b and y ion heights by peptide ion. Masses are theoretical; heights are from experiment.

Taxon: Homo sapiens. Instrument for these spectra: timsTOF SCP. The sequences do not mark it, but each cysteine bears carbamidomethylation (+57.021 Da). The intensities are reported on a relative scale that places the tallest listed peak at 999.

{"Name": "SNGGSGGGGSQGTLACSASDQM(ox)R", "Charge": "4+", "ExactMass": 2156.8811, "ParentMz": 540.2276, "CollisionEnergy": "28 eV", "masses": [517.200,652.272,628.274], "heights": [999,987,439], "assignment": ["b7","y5","y11++"]}

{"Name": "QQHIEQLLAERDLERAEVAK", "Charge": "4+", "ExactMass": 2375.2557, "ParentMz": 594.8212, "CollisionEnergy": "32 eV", "masses": [693.870,750.412,531.291,394.183,658.352,257.124,507.267,992.047,517.298,806.954,764.369,636.310,990.537,317.218], "heights": [999,777,698,671,608,587,534,481,449,418,328,285,285,259], "assignment": ["y12++","y13++","b9++","b3","y11++","b2","b4","y17++","y5","y14++","b6","b5","b8","y3"]}

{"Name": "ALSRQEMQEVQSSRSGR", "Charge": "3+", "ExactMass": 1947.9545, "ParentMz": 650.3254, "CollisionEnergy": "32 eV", "masses": [438.736,556.320,472.735,503.257,697.328,761.357,343.185,685.363,816.403,319.172,649.338,944.462,650.819], "heights": [999,823,817,647,603,534,515,396,358,352,232,157,151], "assignment": ["y8++","b5","b8++","y9++","y12++","y13++","b6++","b6","b7","y3","y6","b8","b11++"]}

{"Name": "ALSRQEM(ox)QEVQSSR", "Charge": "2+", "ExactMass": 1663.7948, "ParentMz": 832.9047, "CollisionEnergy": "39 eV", "masses": [833.411,832.398,428.262,349.183,477.242,960.457,1089.499,705.353,685.363,576.310], "heights": [999,51,47,45,38,38,36,30,20,5], "assignment": ["y7","b7","b4","y3","y4","b8","b9","y6","b6","y5"]}

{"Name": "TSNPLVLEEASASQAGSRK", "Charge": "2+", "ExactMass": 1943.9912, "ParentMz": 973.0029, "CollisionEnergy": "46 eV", "masses": [447.267,962.501,612.335,983.504,518.305,804.432,733.395,513.267,1333.671,891.464,400.183,390.246,646.363,1054.542,725.419,1220.587,1212.611,1091.544,854.462], "heights": [999,948,888,862,845,802,700,572,563,529,504,478,452,452,427,401,290,230,196], "assignment": ["y4","y10","b6","b9","y5","y8","y7","b5","y13","y9","b4","y3","y6","b10","b7","y12","b12","y11","b8"]}

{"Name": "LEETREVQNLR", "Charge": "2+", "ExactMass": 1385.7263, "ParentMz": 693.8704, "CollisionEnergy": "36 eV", "masses": [402.246,758.368,758.416,629.373,288.203,629.325,530.305], "heights": [999,973,766,715,663,594,465], "assignment": ["y3","b6","y6","y5","y2","b5","y4"]}

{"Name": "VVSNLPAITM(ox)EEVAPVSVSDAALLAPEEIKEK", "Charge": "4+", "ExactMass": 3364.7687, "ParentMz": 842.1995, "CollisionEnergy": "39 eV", "masses": [513.303,850.459,872.472,948.520,943.509,400.219,794.477,1169.678], "heights": [999,701,602,556,549,496,463,278], "assignment": ["b5","y16++","y7","y18++","y8","b4","b8","y10"]}